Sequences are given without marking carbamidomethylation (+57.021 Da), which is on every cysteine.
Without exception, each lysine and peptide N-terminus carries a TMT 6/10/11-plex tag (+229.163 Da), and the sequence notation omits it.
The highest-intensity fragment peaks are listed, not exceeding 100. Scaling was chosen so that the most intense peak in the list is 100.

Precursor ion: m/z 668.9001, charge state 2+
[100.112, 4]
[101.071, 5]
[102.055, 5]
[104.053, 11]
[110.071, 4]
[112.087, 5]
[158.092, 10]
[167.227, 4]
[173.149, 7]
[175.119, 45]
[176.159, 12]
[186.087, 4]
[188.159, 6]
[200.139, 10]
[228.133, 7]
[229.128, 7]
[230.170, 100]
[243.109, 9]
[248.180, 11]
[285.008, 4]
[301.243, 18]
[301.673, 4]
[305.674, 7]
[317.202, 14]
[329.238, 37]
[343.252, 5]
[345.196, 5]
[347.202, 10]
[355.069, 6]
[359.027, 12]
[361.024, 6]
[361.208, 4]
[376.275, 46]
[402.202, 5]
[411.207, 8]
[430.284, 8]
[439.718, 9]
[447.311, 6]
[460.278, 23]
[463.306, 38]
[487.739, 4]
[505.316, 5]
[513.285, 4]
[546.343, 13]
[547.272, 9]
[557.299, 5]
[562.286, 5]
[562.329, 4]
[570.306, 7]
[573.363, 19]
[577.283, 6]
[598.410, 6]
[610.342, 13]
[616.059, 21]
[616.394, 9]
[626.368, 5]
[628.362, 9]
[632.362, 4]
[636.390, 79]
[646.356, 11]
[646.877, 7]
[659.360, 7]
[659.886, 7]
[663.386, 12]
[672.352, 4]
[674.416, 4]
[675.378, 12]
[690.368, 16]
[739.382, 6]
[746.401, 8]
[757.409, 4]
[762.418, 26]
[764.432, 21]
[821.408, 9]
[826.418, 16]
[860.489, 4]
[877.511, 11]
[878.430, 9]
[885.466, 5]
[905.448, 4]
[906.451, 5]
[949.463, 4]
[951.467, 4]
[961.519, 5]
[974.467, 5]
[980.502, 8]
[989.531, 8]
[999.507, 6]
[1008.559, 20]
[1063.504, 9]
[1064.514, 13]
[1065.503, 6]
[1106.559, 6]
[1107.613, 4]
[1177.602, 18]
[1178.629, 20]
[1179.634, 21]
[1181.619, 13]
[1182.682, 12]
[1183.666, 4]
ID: VMLTGTEK (99%)
Mods: only the fixed ones | Elemental formula: C53[13C]8H107N11[15N]2O17S | Intensity explained: 31% | Backbone bonds with an ion: 6 of 7 | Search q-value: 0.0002 | Precursor neutral mass: 1335.786 Da
Annotation: 102.055 E immonium, 104.053 M immonium, 230.170 tag ion, 301.243 a1, 329.238 b1, 376.275 y1, 460.278 b2, 505.316 y2, 573.363 b3, 646.356 y4-NH3, 659.886 prec-H2O²⁺, 663.386 y4, 674.416 b4, 764.432 y5, 860.489 y6-NH3, 877.511 y6, 961.519 b7, 1008.559 y7
Likely also present: SIMANIETAR (2+), giving 175.119 y1, 347.202 y3, 430.284 b2, 632.362 b4, 746.401 b5, 905.448 y8

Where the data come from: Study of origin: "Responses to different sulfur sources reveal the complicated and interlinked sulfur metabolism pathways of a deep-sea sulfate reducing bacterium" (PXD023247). The sample derives from Oceanidesulfovibrio marinus. Conditions of this sample: run type: fraction series; strain: CS1; material: cells. Enzyme: trypsin. Fragmentation: HCD; instrument: Q Exactive Plus.